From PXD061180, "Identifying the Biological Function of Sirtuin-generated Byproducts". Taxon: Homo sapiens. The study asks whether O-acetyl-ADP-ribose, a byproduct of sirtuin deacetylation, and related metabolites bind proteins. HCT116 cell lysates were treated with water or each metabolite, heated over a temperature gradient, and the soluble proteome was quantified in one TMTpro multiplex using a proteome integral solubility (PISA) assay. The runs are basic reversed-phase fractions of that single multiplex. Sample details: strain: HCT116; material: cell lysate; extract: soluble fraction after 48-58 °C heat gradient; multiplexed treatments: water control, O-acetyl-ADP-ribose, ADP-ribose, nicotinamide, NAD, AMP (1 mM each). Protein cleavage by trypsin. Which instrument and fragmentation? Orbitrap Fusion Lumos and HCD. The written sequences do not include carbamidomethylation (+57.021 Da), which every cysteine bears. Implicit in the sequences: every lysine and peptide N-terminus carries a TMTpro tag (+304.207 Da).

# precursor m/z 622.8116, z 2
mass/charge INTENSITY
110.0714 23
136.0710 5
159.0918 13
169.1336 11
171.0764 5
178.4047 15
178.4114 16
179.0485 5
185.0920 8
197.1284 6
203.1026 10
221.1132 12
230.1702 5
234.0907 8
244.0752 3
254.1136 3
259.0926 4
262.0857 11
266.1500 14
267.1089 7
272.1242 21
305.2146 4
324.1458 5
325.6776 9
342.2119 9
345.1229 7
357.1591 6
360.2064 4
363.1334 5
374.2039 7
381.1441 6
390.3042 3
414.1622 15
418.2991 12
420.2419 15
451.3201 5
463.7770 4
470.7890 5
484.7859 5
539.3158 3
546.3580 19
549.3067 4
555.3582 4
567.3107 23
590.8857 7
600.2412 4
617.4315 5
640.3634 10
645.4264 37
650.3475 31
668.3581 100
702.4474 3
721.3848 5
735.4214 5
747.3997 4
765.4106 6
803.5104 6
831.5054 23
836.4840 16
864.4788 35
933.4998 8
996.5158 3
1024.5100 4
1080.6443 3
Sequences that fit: {"DFTPVCTT": 0.99}
PTMs: only the fixed ones
Elemental formula: C48[13C]7H86N10[15N]2O18S
Precursor error: +0.6 ppm
Protein: Peroxiredoxin-6 (PRDX6, P30041)
Residues: 42-49
Observed mass: 1243.609 Da
Annotation:
221.11 y2
381.14 y3
420.24 b1
567.31 b2
668.36 b3
765.41 b4
864.48 b5
1024.51 b6
203.10 y2-H2O
363.13 y3-H2O
650.35 b3-H2O
747.40 b4-H2O
539.32 a2
640.36 a3
836.48 a5
996.52 a6
357.16 PVC internal
305.21 tag ion